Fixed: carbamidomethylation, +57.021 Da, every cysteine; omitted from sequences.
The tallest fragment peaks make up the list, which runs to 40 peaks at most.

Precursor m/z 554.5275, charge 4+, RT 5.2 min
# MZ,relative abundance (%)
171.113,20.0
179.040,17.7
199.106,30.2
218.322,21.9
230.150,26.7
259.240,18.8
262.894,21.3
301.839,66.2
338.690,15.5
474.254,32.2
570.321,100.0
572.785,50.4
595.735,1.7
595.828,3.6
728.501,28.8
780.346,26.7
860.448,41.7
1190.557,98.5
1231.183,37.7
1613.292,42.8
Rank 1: AATKPTPTGAEGGSEETRPTEK - 60%
Precursor neutral mass: 2214.081 Da
Peak assignments: 474.254 y(4), 570.321 b(6), 860.448 y(7), 1190.557 y(11)

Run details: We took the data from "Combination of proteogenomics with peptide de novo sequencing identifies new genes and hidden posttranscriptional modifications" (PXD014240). The sample material stems from Sordaria macrospora. Peptides were generated by digestion with trypsin.